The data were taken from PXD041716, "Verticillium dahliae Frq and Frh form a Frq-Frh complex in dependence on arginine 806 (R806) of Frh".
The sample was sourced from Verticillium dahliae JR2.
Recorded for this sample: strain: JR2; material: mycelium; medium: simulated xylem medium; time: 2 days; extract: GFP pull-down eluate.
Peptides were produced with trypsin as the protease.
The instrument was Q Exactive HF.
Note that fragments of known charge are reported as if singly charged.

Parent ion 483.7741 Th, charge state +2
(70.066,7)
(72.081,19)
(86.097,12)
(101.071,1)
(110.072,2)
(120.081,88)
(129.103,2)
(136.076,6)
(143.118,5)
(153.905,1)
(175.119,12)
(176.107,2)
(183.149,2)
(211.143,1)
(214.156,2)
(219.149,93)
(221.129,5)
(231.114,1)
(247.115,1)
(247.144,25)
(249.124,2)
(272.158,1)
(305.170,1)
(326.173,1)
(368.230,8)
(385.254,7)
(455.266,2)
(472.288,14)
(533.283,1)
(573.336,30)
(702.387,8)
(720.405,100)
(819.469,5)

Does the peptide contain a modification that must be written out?
Modifications to report: none.

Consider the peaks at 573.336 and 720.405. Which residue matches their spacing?
A difference of 147.069 is observed; it matches phenylalanine (F), residue mass 147.068.

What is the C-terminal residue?
R, that is, arginine.

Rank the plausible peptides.
  FVFTSPIR | 99%

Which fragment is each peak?
imm(P)	70.066
imm(V)	72.081
imm(L/I)	86.097
imm(F)	120.081
y1	175.119
int(PI-28)	183.149
int(PI)	211.143
a2	219.149
int(FT-28)	221.129
int(FT-18)	231.114
b2	247.144
int(FT)	249.124
y3-17	368.230
y3	385.254
y4-17	455.266
y4	472.288
y5	573.336
y6-18	702.387
y6	720.405
y7	819.469

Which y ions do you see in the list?
y1, y3, y4, y5, y6 and y7.

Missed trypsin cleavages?
No missed sites.

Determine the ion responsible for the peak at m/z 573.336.
The signal at m/z 573.336 is annotated y5: the last 5 residues (TSPIR), charge 1+.

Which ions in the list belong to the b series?
b2.